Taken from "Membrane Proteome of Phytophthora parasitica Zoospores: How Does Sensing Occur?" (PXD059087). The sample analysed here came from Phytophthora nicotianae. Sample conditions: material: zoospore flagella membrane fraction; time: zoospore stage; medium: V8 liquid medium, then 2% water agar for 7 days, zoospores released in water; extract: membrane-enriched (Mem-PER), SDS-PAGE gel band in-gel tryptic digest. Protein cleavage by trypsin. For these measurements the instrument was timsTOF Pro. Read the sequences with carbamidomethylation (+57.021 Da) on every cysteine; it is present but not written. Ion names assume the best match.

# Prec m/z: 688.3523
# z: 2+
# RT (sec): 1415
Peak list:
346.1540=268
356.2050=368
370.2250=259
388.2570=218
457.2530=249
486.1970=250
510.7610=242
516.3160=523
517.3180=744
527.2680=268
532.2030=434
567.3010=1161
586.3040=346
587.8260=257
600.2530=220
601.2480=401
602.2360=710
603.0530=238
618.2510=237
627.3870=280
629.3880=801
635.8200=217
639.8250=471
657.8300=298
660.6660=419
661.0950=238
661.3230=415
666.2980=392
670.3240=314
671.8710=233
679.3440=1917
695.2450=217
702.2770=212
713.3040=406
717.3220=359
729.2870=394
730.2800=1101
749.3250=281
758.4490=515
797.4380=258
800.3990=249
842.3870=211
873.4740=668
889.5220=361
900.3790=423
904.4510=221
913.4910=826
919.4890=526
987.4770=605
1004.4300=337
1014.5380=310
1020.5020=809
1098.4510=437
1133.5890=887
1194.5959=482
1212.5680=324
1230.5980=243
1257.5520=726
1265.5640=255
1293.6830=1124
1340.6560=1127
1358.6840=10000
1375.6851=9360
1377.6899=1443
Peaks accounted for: 388.2570: y3 +QIK, 516.3160: y5 +GA, 629.3880: y6 +I, 758.4490: y7 +E, 873.4740: y8 +D, 1020.5020: y9 +M[Oxidation], 510.7610: y9++, 1133.5890: y10 +L, 567.3010: y10++, 618.2510: b5, 1230.5980: y11-NH3, 486.1970: b4-NH3, 600.2530: b5-H2O, 729.2870: b6-H2O, 730.2800: b6-NH3, 842.3870: b7-H2O, 900.3790: b8-NH3, 1212.5680: b11-NH3, 679.3440: parent-H2O++, 1375.6851: parent
Plausible peptides:
  QNLM[Oxidation]DEIGAQIK (very strong, 99%)
PTMs: oxidation on M4
Molecular formula: C57H98N16O21S
Cleavages seen: 7 of 11
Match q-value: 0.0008